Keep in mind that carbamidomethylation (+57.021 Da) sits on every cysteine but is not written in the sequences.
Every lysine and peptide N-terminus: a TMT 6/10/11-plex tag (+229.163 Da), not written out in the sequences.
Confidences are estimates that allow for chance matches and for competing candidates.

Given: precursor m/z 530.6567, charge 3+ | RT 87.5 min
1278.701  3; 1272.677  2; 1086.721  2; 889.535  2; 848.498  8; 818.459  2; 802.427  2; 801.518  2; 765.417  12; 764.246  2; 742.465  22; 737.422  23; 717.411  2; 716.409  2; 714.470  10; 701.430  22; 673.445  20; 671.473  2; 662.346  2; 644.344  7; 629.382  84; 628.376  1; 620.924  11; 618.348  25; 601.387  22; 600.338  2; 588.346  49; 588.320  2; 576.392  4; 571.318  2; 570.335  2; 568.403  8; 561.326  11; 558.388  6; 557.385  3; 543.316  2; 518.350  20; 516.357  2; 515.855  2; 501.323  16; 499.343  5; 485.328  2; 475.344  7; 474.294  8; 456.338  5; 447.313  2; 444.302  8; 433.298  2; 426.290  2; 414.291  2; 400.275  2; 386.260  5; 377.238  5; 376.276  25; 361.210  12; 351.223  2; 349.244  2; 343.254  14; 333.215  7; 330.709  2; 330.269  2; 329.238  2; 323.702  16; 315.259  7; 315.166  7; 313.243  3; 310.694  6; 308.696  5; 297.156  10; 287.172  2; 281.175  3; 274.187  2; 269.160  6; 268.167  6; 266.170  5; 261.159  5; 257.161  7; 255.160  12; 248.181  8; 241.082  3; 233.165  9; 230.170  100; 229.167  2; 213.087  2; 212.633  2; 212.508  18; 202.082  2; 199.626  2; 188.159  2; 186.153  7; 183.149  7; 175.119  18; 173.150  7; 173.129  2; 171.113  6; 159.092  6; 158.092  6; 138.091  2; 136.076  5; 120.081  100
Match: LTGQIFLGGSIVR
Confidence: secure, 99%
Alternatives: none
Monoisotopic mass: 1588.9504 Da
Error: -1.3 ppm
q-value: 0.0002
From protein: Selenium-binding protein 2 (Selenbp2, Q63836)
Peak annotations:
120.081: immonium F
158.092: y_1-NH3
171.113: LG internal
175.119: y_1
202.082: GGS internal
230.170: whole tag
233.165: IF-CO internal
257.161: y_2-NH3
261.159: IF internal
274.187: y_2
315.166: LGGS internal
315.259: a_1
343.254: b_1
351.223: y_7 2+
426.290: b_2-H2O
444.302: b_2
501.323: b_3
570.335: y_6-H2O
571.318: y_6-NH3
588.346: y_6
601.387: a_4
629.382: b_4
701.430: y_7
714.470: a_5
742.465: b_5
848.498: y_8
889.535: b_6

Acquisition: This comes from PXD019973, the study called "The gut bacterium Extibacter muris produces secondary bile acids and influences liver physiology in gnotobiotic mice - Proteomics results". Sample source (organism): Mus musculus. Liver lysed in urea/CHAPS buffer, desalted, TMT-10-plex labelled; nano-UPLC (C18, 150 min gradient) on Q Exactive HF; search against mouse UniProt in ProteomeDiscoverer 2.2. Conditions of this sample: material: liver. Protease for the digest: trypsin. Mass spectrometer: Q Exactive HF.